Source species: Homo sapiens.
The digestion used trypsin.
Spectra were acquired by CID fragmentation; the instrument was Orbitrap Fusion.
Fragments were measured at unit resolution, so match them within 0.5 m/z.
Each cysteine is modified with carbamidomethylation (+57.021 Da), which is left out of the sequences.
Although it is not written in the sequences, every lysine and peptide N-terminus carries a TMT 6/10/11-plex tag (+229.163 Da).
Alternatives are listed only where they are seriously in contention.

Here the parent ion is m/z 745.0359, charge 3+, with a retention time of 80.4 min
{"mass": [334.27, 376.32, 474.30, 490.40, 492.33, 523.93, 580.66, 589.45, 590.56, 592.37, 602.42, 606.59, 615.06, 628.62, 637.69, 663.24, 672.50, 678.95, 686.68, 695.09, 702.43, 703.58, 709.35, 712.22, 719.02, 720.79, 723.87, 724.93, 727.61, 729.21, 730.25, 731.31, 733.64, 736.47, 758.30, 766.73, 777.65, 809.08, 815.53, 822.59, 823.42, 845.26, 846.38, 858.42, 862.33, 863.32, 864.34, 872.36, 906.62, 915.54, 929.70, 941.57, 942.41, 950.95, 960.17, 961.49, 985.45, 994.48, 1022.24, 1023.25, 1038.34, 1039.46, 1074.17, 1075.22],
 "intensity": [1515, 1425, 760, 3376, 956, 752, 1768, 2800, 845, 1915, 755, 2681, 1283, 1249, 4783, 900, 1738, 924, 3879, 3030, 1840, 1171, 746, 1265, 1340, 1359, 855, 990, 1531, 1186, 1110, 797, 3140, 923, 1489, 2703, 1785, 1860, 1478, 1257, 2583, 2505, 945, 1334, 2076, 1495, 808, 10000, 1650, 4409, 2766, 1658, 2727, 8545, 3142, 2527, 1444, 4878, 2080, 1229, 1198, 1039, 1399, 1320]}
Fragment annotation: 490.40 y_2 +NK | 702.43 y_4 +LV | 862.33 y_5 +C | 1022.24 y_6 +C | 637.69 y_9^2+ +GGH | 695.09 y_10^2+ +D | 845.26 b_5 | 960.17 b_6 +D | 686.68 b_10^2+ | 872.36 b_13^2+ +CLV | 712.22 b_4-H2O | 846.38 b_5 M+1 | 1023.25 y_6 M+1
Candidate: ICLNDDGGHCCLVNK
Match confidence: 99%
Other possibilities: n/a
Calculated mass: 2232.0855 Da; Taxon: Homo sapiens; Observed mass: 2232.086 Da